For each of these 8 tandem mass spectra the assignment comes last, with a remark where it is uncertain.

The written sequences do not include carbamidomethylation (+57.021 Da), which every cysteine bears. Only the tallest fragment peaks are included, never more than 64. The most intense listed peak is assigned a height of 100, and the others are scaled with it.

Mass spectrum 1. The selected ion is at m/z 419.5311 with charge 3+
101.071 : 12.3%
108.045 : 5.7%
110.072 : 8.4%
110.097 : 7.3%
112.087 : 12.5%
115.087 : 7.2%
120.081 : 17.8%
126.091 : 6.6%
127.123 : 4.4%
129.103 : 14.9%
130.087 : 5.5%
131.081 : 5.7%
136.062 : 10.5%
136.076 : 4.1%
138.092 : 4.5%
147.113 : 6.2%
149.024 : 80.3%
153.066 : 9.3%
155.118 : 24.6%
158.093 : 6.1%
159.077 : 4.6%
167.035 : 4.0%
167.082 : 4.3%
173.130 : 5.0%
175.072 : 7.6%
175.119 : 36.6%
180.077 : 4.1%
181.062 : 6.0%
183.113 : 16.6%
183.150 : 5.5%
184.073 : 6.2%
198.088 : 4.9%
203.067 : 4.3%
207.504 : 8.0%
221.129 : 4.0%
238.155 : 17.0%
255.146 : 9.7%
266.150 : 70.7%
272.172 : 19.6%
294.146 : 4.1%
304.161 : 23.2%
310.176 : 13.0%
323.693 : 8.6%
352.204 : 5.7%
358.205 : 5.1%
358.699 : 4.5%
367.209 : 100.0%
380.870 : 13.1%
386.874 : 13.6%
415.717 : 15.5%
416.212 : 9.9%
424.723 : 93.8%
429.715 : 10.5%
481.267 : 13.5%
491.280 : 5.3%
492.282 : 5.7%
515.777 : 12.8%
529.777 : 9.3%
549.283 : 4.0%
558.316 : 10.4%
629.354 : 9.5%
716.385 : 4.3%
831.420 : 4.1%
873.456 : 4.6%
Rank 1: QS[Phospho]LDSARFPR, high, 99%
Modifications: phosphorylation on S2
Fragment matches: 101.07 a1; 112.09 Imm-R-NH3; 120.08 Imm-F; 131.08 int(SA-CO); 158.09 y1-NH3; 159.08 int(SA); 175.07 int(DS-CO); 175.12 y1; 198.09 b2-H3PO4; 203.07 int(DS); 255.15 y2-NH3; 272.17 y2; 323.69 y5++; 358.21 y6-H2O++; 358.70 y6-NH3++; 367.21 y6++; 386.87 parent-H3PO4+++; 415.72 y7-H2O++; 416.21 y7-NH3++; 424.72 y7++; 481.27 y8++; 515.78 y9-H3PO4++; 558.32 y4-NH3; 629.35 y5-NH3; 716.39 y6-NH3

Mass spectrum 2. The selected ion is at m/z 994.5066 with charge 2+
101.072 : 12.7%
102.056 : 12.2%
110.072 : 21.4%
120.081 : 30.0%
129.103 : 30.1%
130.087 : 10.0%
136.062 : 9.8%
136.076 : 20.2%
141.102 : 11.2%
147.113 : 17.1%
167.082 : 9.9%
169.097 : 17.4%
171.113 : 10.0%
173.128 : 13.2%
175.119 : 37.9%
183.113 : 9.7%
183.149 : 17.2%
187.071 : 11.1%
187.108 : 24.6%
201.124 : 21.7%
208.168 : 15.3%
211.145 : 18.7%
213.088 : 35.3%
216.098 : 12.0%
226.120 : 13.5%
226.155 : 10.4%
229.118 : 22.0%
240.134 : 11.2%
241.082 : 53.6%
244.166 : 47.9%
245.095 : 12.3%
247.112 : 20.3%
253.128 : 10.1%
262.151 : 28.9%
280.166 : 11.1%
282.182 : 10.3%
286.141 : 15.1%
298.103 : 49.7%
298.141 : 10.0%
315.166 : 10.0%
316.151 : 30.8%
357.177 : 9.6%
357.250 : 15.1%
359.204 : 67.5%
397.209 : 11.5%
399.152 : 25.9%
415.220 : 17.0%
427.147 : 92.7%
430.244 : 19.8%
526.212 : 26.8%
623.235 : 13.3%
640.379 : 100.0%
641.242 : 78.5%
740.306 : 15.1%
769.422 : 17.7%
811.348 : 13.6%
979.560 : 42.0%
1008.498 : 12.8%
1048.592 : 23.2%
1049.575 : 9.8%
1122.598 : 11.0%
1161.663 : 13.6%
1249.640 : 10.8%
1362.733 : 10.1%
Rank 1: VSIDLSNLS[Phospho]PIEPLAPSR, high, 98%
Modifications: phosphorylation on S9
Fragment matches: 102.06 Imm-E; 169.10 b2-H2O; 175.12 y1; 187.11 b2; 262.15 y2; 282.18 b3-H2O; 298.14 int(SID-H2O); 315.17 int(LSN); 316.15 int(SID); 359.20 y3; 397.21 b4-H2O; 415.22 b4; 430.24 y4; 640.38 y6; 769.42 y7; 979.56 y9; 1161.66 y11-H3PO4; 1362.73 y13-H3PO4

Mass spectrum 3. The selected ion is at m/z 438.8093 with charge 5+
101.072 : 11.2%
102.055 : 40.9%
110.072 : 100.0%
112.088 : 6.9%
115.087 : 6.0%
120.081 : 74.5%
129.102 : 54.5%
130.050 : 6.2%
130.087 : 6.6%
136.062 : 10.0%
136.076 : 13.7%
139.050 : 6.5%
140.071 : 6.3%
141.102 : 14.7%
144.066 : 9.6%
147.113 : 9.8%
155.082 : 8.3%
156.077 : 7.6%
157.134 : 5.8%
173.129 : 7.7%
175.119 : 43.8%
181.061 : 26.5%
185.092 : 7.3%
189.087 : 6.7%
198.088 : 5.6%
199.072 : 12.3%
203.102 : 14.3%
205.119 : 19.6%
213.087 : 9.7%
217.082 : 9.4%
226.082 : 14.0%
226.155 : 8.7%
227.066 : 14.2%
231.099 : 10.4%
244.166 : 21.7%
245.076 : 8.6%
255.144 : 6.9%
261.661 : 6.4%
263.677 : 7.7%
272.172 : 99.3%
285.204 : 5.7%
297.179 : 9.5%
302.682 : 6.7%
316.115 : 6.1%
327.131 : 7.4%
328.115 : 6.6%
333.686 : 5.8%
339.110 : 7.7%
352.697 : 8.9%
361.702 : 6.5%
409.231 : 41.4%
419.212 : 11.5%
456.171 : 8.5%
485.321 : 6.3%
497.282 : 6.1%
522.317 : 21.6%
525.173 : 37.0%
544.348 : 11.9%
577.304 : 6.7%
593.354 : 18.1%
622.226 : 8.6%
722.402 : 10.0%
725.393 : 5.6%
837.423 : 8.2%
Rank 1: QDTEETVRKS[Phospho]VDEALHPR, very low, 35%; alternatively QDTEET[Phospho]VRKSVDEALHPR, very low, 35%; alternatively QDT[Phospho]EETVRKSVDEALHPR, very low, 20%
The doubt is over which residue is modified.
Fragment matches for the leading candidate: 101.07 a1; 102.06 Imm-E; 110.07 Imm-H; 112.09 Imm-R-NH3; 175.12 y1; 189.09 int(DT-CO); 199.07 int(DT-H2O); 203.10 int(TE-CO); 205.12 y3++; 213.09 int(TE-H2O); 217.08 int(DT); 226.08 b2-H2O; 227.07 b2-NH3; 231.10 int(TE); 245.08 int(DE); 255.14 y2-NH3; 261.66 y4++; 272.17 y2; 285.20 int(RK); 297.18 y5++; 316.12 int(DEA); 327.13 b3-H2O; 328.12 b3-NH3; 352.70 y6-H2O++; 361.70 y6++; 409.23 y3; 419.21 y7++; 456.17 b4-H2O; 485.32 int(TVRK); 522.32 y4; 593.35 y5; 722.40 y6; 837.42 y7

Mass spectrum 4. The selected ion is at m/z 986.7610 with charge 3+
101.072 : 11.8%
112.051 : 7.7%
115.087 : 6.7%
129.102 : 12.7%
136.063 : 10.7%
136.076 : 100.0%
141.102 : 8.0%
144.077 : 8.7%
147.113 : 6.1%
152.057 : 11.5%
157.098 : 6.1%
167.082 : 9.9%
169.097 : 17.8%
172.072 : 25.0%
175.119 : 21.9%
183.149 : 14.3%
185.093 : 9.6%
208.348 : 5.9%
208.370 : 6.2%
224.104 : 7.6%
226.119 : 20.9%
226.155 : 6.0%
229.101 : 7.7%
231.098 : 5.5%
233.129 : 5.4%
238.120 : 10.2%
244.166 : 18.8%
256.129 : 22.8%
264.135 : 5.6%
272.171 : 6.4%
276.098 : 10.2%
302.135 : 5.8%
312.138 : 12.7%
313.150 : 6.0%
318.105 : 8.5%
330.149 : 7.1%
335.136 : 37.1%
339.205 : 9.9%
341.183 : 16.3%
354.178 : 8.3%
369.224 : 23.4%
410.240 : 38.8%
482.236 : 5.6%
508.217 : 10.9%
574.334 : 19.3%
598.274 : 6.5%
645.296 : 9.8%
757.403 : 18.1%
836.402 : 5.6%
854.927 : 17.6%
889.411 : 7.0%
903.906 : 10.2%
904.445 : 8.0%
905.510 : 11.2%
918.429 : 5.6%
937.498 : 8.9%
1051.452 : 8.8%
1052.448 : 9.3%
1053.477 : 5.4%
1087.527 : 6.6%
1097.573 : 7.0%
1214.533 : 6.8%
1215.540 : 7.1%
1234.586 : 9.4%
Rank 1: NGYPAS[Phospho]PIQGSPPSYSSQSHSAGLPS[Phospho]PK, low, 55%; alternatively NGYPASPIQGS[Phospho]PPSYSSQSHSAGLPS[Phospho]PK, very low, 35%
The doubt is over which residue is modified.
Fragment matches for the leading candidate: 101.07 Imm-Q; 129.10 y1-H2O; 136.08 Imm-Y; 144.08 a2; 147.11 y1; 157.10 y3-H3PO4++; 172.07 b2; 226.16 y2-H2O; 244.17 y2; 318.11 b3-NH3; 335.14 b3; 339.21 int(PIQ); 410.24 y4-H3PO4; 508.22 y4; 854.93 y17-H3PO4++; 903.91 y17++

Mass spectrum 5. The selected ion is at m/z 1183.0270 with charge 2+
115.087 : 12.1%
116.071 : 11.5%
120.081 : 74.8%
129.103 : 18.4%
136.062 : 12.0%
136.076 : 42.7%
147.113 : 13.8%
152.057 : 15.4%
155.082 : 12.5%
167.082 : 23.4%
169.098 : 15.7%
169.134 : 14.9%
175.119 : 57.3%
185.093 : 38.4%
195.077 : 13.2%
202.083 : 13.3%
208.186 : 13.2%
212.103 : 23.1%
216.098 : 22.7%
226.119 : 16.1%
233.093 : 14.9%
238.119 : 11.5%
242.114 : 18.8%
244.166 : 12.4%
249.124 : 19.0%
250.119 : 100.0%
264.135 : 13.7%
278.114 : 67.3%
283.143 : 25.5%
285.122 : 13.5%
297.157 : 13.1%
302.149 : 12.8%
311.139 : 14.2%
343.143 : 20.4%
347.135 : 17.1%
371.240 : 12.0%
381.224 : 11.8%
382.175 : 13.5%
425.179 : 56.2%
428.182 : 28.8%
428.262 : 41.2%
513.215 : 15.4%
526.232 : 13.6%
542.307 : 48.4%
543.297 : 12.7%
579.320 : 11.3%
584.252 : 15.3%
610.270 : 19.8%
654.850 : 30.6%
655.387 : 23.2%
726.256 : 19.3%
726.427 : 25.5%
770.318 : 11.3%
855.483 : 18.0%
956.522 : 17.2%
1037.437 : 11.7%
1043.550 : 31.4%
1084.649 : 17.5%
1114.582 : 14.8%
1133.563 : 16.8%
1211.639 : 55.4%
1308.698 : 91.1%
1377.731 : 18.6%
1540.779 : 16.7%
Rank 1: NYFTNSYS[Phospho]PPASTEAINGPVR, fairly high, 95%
Modifications: phosphorylation on S8
Fragment matches: 120.08 Imm-F; 136.08 Imm-Y; 155.08 int(GP); 169.10 int(PA); 175.12 y1; 202.08 int(NS); 216.10 int(TN); 249.12 int(FT); 250.12 a2; 278.11 b2; 283.14 int(YF-CO); 311.14 int(YF); 371.24 y3; 425.18 b3; 428.26 y4; 526.23 b4; 542.31 y5; 654.85 y13++; 655.39 y6; 726.43 y7; 855.48 y8; 956.52 y9; 1043.55 y10; 1114.58 y11; 1211.64 y12; 1308.70 y13; 1377.73 y14-H3PO4; 1540.78 y15-H3PO4

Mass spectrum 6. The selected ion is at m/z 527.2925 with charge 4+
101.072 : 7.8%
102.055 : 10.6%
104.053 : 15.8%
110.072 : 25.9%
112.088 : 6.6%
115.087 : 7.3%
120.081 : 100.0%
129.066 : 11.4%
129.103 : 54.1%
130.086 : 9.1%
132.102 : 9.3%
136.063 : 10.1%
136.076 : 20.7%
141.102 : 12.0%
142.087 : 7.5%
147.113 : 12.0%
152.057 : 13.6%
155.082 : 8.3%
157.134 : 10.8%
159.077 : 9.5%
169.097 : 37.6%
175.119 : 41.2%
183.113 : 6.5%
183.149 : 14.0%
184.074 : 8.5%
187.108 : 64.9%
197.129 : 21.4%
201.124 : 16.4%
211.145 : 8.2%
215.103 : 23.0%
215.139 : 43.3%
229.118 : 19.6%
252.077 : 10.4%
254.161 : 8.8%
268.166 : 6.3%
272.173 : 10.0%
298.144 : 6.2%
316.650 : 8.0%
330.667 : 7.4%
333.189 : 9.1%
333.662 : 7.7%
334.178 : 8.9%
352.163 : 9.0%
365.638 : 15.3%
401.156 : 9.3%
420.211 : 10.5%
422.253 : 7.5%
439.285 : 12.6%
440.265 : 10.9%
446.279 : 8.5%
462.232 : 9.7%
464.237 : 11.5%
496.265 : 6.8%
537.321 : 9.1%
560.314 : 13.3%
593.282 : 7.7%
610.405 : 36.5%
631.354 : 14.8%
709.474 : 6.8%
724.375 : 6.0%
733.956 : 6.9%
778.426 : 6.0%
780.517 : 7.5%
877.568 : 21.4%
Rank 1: EILDAPVRS[Phospho]PAPAVPRPIK, fairly high, 90%
Modifications: phosphorylation on S9
Fragment matches: 102.06 a1; 112.09 Imm-R-NH3; 129.10 y1-H2O; 130.09 y1-NH3; 147.11 y1; 215.14 a2; 439.29 y8++; 610.41 y5; 709.47 y6; 733.96 y14-H3PO4++; 780.52 y7; 877.57 y8

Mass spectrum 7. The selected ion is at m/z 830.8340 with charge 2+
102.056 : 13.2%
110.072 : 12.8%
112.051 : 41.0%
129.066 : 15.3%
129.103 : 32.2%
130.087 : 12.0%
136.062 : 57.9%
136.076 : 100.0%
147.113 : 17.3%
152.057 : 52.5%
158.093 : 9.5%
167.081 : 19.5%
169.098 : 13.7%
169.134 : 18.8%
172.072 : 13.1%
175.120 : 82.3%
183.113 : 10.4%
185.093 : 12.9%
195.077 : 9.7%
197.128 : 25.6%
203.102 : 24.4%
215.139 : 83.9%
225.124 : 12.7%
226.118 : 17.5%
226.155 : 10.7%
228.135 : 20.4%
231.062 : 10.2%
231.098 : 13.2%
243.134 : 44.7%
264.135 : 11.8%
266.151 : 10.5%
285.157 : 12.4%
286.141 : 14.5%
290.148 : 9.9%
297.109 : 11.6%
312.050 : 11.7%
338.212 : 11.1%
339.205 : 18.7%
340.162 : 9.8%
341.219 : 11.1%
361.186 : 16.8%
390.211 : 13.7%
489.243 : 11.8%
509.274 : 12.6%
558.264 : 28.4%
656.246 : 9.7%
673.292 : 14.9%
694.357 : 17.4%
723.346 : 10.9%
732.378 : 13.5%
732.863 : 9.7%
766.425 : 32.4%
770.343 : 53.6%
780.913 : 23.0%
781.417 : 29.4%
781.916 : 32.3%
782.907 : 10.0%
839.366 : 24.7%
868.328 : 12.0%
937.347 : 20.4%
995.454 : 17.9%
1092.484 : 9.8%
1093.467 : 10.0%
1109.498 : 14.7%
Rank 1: EILNGVS[Phospho]PDS[Phospho]QADR, high, 99%
Modifications: phosphorylation on S7 and phosphorylation on S10
Fragment matches: 102.06 a1; 158.09 y1-NH3; 175.12 y1; 215.14 a2; 225.12 b2-H2O; 243.13 b2; 285.16 int(LNG); 290.15 y2; 338.21 b3-H2O; 341.22 int(ILN); 361.19 y3; 489.24 y4; 509.27 b5-H2O; 558.26 y5-H3PO4; 656.25 y5; 673.29 y6-H3PO4; 770.34 y7-H3PO4; 868.33 y7; 937.35 y8-H3PO4

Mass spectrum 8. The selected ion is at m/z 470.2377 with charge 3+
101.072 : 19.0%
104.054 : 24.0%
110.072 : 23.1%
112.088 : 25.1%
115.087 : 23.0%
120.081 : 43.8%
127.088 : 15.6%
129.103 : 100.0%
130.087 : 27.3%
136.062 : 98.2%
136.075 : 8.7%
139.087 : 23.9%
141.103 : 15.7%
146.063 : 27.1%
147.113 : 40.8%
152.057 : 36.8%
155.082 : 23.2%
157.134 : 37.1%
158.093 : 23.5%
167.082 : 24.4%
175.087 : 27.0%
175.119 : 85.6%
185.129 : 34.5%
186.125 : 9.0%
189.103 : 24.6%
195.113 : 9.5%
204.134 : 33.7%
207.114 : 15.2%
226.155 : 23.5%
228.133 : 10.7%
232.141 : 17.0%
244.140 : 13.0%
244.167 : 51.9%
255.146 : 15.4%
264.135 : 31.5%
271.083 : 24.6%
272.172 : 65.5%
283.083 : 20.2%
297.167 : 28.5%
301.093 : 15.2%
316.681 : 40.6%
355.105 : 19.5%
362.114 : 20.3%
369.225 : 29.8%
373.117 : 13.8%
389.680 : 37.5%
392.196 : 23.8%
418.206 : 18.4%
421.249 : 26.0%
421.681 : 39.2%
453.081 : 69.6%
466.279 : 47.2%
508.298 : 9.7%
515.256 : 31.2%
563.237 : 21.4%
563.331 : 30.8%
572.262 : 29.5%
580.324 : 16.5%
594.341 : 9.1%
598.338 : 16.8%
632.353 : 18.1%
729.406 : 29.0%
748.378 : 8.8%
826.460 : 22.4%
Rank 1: LAATQPPS[Phospho]PPPPR, high, 99%
Modifications: phosphorylation on S8
Fragment matches: 101.07 Imm-Q; 112.09 Imm-R-NH3; 157.13 a2; 158.09 y1-NH3; 175.12 y1; 185.13 b2; 255.15 y2-NH3; 272.17 y2; 316.68 y6-H3PO4++; 362.11 int(PPS[Phospho]); 369.23 y3; 466.28 y4; 563.33 y5; 632.35 y6-H3PO4; 729.41 y7-H3PO4; 826.46 y8-H3PO4

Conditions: The biological material was derived from Neurospora crassa. Protein digestion was performed with trypsin. For these measurements the instrument was Q Exactive.